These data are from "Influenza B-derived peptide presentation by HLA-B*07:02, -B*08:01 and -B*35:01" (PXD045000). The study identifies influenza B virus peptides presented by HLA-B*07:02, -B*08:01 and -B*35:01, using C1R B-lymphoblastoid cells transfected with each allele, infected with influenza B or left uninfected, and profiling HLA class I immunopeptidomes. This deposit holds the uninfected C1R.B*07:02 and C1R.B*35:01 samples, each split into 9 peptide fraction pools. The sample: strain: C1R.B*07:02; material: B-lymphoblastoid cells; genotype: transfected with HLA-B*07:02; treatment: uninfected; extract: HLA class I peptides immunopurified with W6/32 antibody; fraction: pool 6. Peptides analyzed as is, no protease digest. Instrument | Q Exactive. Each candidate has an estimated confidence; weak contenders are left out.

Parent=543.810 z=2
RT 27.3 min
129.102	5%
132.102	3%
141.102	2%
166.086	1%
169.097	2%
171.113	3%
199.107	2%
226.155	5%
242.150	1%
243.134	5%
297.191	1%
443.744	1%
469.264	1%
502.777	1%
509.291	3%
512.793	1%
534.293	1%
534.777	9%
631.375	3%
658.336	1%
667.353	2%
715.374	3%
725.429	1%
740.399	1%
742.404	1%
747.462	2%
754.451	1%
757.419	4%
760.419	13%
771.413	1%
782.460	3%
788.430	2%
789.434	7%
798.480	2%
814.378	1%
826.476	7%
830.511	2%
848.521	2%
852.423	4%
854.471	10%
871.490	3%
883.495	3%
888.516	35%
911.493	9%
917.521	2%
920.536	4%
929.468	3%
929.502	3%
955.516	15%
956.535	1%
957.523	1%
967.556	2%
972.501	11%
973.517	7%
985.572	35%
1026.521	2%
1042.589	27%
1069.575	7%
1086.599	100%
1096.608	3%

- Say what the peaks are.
  y1 = 132.102, a2 = 171.113, b2 = 199.107, y2-H2O = 243.134, b8-H2O++ = 469.264, y5 = 631.375, int. PKERTL = 725.429, y6-H2O = 742.404, y6 = 760.419, a7 = 798.480, b7 = 826.476, y7-NH3 = 871.490, y7 = 888.516, b8 = 955.516, y8-H2O = 967.556, y8 = 985.572

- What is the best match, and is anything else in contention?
  TPKERTLEL 99%

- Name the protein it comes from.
  Transmembrane protein 156 (TMEM156, Q8N614), residues 27 to 35.